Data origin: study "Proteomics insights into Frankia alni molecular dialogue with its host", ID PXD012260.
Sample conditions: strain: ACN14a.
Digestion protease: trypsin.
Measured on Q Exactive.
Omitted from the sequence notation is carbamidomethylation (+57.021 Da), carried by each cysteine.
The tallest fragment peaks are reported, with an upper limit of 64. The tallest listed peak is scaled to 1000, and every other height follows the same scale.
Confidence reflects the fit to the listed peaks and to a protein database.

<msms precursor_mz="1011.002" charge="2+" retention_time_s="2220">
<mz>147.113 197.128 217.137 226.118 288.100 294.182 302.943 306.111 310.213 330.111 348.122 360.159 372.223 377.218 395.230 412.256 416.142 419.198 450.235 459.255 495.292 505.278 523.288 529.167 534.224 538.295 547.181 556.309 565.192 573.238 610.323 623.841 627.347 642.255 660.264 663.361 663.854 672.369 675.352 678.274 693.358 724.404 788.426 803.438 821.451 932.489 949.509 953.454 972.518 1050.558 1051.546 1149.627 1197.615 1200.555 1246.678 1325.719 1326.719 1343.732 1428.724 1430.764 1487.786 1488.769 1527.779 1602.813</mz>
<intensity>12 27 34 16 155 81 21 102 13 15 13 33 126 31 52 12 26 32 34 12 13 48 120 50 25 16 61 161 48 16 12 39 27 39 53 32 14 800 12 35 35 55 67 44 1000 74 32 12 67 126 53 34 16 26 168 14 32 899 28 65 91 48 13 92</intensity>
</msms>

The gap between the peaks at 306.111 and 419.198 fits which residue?
The distance between the peaks is 113.087, which fits the residue mass of leucine or isoleucine (L/I), 113.084.

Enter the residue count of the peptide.
20 residues.

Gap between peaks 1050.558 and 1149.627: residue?
Gap 99.069: valine (V), residue mass 99.068.

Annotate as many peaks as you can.
y(1) +K	147.113
y(3) +PQ	372.223
y(4) +S	459.255
y(5) +P	556.309
y(6) +A	627.347
y(7) +P	724.404
y(8) +P	821.451
y(9) +Q	949.509
y(10) +T	1050.558
y(11) +V	1149.627
y(12) +P	1246.678
y(12)++	623.841
y(13) +P	1343.732
y(13)++	672.369
y(14) +S	1430.764
y(15) +G	1487.786
y(16) +D	1602.813
b(3) +SSM	306.111
b(4) +I	419.198
b(5) +D	534.224
b(7) +GS	678.274
b(12)	1200.555
y(5)-H2O	538.295
y(6)-NH3	610.323
y(8)-H2O	803.438
y(9)-NH3	932.489
y(13)-H2O	1325.719
y(13)-H2O++	663.361
y(13)-NH3++	663.854
b(3)-H2O	288.100
b(6)-H2O	573.238
b(7)-H2O	660.264
int. PV	197.128
int. QP	226.118
int. PPV	294.182
int. MID	360.159
int. PPVT	395.230
int. PPAPS	450.235
int. PPVTQ	523.288

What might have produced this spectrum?
1. SSMIDGSPPVTQPPAPSPQK: very strong, 99%

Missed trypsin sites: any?
Zero.